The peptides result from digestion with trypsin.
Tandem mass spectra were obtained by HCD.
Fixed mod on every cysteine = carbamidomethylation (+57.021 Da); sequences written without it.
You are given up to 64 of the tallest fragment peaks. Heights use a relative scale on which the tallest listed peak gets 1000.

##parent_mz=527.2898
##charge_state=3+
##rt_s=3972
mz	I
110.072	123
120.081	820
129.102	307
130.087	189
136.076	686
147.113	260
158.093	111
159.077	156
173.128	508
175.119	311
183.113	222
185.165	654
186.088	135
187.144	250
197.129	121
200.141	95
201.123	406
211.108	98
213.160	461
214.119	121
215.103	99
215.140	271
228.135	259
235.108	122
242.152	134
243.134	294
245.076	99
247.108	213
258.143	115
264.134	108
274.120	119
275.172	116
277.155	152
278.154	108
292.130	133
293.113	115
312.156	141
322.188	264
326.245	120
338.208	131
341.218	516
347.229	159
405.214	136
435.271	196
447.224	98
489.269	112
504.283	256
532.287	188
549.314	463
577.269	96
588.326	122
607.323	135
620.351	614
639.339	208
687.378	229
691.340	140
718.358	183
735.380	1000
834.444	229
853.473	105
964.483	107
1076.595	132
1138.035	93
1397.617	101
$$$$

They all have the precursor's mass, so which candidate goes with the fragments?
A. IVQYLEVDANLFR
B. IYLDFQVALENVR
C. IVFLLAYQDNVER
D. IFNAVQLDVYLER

IVQYLEVDANLFR, candidate A.

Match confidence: 99%
Assignments: 175.119 [y1+ +R], 322.188 [y2+ +F], 435.271 [y3+ +L], 549.314 [y4+ +N], 620.351 [y5+ +A], 735.380 [y6+ +D], 834.444 [y7+ +V], 213.160 [b2+ +IV], 341.218 [b3+ +Q], 504.283 [b4+ +Y], 158.093 [y1-NH3+], 532.287 [y4-NH3+], 718.358 [y6-NH3+], 185.165 [a2+], 186.088 [internal-AN], 200.141 [internal-VQ-CO], 215.103 [internal-VD], 215.140 [internal-LE-CO], 228.135 [internal-VQ], 243.134 [internal-LE], 264.134 [internal-QY-CO], 277.155 [internal-YL], 292.130 [internal-QY], 405.214 [internal-QYL], 120.081 [imm. F], 136.076 [imm. Y]